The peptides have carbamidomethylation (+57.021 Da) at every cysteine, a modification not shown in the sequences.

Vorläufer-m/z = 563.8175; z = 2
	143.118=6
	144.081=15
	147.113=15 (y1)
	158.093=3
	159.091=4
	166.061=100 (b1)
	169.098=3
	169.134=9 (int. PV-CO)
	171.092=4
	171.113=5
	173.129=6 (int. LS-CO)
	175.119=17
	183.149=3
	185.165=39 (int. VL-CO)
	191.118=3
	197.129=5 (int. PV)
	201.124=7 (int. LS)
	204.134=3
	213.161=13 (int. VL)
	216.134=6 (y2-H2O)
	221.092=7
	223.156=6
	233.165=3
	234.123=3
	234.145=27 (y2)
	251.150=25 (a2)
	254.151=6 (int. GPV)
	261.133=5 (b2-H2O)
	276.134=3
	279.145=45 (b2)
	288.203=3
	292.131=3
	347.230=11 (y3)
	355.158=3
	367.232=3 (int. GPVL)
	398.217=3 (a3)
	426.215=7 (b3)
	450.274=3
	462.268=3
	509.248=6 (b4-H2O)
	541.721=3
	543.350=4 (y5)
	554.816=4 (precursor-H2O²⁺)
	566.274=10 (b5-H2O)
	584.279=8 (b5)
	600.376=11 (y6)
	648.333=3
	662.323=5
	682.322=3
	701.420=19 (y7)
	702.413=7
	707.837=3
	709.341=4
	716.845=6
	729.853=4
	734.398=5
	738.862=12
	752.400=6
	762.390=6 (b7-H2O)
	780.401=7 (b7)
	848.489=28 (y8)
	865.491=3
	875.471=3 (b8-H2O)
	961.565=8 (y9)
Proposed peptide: [+27.9949]-HLFTGPVLSK, 90%
Mods: formylation on the N-terminus
Cleavages seen: 8 of 9
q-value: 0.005
Measured neutral mass: 1125.620 Da
Order taken from the database: P6-V7

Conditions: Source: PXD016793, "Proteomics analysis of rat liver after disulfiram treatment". The sample analysed here came from Rattus norvegicus. Conditions of this sample: strain: Sprague-Dawley; material: liver; treatment: none (standard diet alone); dose: 0 mg/kg body weight; medium: standard diet; time: 12 weeks. The sample was digested using trypsin. Setup: Q Exactive, HCD.